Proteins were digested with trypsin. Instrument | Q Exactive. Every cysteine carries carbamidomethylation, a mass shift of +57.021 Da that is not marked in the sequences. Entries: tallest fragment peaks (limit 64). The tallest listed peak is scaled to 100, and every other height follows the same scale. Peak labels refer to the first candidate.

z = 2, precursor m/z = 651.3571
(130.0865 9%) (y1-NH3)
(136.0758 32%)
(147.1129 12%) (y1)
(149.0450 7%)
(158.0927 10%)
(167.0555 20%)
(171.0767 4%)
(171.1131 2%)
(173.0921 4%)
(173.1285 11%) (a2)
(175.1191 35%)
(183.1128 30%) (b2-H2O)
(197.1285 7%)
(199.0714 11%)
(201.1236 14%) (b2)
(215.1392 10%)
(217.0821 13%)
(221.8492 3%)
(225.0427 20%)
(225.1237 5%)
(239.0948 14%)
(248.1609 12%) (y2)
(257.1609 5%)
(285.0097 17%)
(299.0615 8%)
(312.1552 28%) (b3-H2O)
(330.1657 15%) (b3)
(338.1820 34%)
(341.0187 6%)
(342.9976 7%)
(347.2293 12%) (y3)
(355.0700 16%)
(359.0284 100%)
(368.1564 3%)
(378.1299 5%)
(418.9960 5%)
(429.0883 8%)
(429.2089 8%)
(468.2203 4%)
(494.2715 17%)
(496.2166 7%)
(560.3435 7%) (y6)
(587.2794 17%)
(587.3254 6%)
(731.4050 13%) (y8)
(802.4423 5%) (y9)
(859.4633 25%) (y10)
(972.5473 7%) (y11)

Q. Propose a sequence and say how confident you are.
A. LSELGAGNGGVVTK (0.99)

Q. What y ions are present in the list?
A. y1, y2, y3, y6, y8, y9, y10 and y11.

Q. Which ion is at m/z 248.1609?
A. At m/z 248.1609 the ion is y2, which denotes the last 2 residues (TK), charge 1+.

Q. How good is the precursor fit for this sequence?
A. The theoretical value, m/z 651.3566, yields a relative error of +0.7 ppm.